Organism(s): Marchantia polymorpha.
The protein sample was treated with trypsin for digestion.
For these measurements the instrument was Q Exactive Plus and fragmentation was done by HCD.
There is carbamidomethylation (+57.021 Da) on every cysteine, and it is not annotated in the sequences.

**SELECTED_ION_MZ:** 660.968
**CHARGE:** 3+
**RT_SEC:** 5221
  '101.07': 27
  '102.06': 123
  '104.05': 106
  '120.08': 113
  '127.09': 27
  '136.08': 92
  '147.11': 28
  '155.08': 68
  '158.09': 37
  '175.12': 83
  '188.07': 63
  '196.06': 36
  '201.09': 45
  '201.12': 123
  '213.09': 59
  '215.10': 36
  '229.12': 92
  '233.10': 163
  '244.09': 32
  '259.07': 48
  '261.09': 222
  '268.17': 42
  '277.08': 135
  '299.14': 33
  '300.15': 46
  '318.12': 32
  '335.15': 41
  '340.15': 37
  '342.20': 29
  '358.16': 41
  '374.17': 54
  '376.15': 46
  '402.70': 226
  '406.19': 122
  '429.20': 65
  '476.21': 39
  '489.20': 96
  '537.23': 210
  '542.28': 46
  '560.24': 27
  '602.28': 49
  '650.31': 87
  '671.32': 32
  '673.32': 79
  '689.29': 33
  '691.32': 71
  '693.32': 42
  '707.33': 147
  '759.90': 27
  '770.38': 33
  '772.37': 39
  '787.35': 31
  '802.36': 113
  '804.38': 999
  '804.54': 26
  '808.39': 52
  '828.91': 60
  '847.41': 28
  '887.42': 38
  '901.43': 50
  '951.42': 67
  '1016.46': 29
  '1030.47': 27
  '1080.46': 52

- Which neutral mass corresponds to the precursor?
  It comes to 1979.882 Da, via (m/z − 1.00728) × 3.

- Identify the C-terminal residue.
  Arginine, i.e. R.

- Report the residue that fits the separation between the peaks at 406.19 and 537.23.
  The peaks are 131.04 apart, matching methionine (M) with residue mass 131.04.

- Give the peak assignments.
  y1 +R at 175.12, y2 +C at 335.15, y3 +A at 406.19, y4 +M at 537.23, y5 +L at 650.31, y6 +G at 707.33, y7 +P at 804.38, y7^2 at 402.70, y8 +M[Oxidation] at 951.42, y8^2 at 476.21, y9 +E at 1080.46, b2 +ME at 261.09, b3 +L at 374.17, b4 +D at 489.20, b5 +L at 602.28, b6 +A at 673.32, b7 +E at 802.36, b8 +V at 901.43, b9 +E at 1030.47, y1-NH3 at 158.09, y2-NH3 at 318.12, y7-NH3 at 787.35, y8-CH4SO at 887.42, y9-CH4SO at 1016.46, a2 at 233.10, internal PG-CO at 127.09, internal PG at 155.08, internal AE at 201.09, internal LD-CO at 201.12, internal LD at 229.12, internal EM[Oxidation]-H2O at 259.07, internal PGL at 268.17, internal EM[Oxidation] at 277.08, internal DLA at 300.15, internal ELD-H2O at 340.15, internal LDL at 342.20, internal ELD at 358.16, internal VEM[Oxidation] at 376.15, internal DLAE at 429.20, imm. E at 102.06, imm. M at 104.05

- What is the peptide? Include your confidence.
  MELDLAEVEM[Oxidation]PGLMACR
ID confidence: 0.99
Runners-up: none found

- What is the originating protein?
  Adenosylhomocysteinase (AXG93_4360s1170, A0A176W2L4), residues 142 to 158.

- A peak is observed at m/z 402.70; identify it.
  m/z 402.70 is y7^2: the last 7 residues (PGLMACR), charge 2+.

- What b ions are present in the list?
  b2, b3, b4, b5, b6, b7, b8 and b9.

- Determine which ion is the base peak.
  The annotation at m/z 804.38 is y7, which stands for the last 7 residues (PGLMACR), charge 1+.